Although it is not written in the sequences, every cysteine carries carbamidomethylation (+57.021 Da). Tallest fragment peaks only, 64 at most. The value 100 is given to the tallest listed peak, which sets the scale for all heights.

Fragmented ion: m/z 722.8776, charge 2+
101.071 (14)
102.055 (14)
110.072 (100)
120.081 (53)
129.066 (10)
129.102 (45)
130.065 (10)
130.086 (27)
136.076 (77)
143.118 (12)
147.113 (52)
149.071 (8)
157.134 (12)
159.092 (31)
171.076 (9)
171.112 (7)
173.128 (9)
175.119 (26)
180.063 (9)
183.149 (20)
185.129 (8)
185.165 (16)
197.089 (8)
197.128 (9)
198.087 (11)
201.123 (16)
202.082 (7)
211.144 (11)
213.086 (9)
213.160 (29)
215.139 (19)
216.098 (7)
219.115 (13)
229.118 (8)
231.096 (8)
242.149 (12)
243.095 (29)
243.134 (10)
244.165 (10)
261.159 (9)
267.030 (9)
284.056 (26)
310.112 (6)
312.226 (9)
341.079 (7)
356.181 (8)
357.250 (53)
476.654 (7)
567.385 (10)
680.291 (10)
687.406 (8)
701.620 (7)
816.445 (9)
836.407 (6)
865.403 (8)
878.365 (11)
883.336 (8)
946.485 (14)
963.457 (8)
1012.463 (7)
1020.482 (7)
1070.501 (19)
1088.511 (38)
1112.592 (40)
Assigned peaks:
102.055 → a1
110.072 → immonium H
129.102 → y1-18
130.086 → y1-17
136.076 → immonium Y
147.113 → y1
215.139 → a2
243.134 → b2
310.112 → int HGD
357.250 → y3
567.385 → y5
878.365 → b7
1070.501 → b9-18
1088.511 → b9
Shortlist:
* ELYYHGDPIPIK	high, 85%
Molecular formula: C69H101N15O19 | Calculated mass: 1443.7398 Da | Backbone bonds with an ion: 4 of 11 | Protein: Arrestin 3b, retinal (X-arrestin) isoform X1 (arr3b, A0AC58H749) | Protein positions: 204-215

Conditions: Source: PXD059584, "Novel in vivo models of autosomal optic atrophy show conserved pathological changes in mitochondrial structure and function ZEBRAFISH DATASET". The sample originates from Danio rerio. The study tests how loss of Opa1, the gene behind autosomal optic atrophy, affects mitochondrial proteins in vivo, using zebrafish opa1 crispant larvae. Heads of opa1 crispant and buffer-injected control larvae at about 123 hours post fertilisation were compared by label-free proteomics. The digesting enzyme was trypsin. The mass spectrometer was Q Exactive. Fragment m/z values are singly charged equivalents where a charge could be assigned, and as recorded otherwise.